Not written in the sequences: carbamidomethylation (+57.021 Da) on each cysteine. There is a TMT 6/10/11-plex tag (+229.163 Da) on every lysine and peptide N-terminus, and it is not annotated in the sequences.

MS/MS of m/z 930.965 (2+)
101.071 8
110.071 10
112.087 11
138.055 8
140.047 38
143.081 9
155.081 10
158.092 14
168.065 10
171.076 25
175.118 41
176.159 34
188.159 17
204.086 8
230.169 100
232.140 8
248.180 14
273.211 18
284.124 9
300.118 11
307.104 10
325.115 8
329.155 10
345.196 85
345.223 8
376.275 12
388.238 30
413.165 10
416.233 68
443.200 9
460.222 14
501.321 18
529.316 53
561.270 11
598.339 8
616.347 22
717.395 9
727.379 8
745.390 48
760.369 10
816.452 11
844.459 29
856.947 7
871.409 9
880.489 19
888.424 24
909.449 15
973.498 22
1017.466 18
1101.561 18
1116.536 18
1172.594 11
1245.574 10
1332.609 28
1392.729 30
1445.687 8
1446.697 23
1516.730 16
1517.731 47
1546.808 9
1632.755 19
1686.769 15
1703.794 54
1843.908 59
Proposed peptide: DALSEVEQAQTNNGR
Match confidence: confident, 99%
Alternative assignments: none
Modified residues: only the fixed ones | Calculated monoisotopic mass: 1859.9176 Da | Explained intensity: 57% | Backbone bonds with an ion: 13 of 14 | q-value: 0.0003 | Protein: Cyclin-D1-binding protein 1 homolog (NEMVEDRAFT_v1g161869, A7RRG2) | Residues: 128-142 | Measured neutral mass: 1859.915 Da | Order taken from the database: none
Labelled peaks: 230.169 (intact tag), 345.196 (b1), 416.233 (b2), 529.316 (b3), 745.390 (b5), 175.118 (y1), 388.238 (a2), 844.459 (b6), 1332.609 (y12), 888.424 (y8), 616.347 (b4), 973.498 (b7), 501.321 (a3), 1116.536 (y10), 1017.466 (y9), 1101.561 (b8), 1516.730 (y14), 158.092 (y1-NH3), 460.222 (y4), 1172.594 (b9), 112.087 (immonium R-NH3), 561.270 (y5), 329.155 (y3-NH3), 760.369 (y7), 1245.574 (y11), 443.200 (y4-NH3), 717.395 (a5), 101.071 (immonium Q), 727.379 (b5-H2O), 232.140 (y2), 1445.687 (y13), 598.339 (b4-H2O)

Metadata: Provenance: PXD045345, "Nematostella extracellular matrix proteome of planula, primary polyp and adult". The specimen is from Nematostella vectensis. Recorded for this sample: material: decellularized mesoglea (extracellular matrix). Protein cleavage by trypsin. MS instrument: Q Exactive.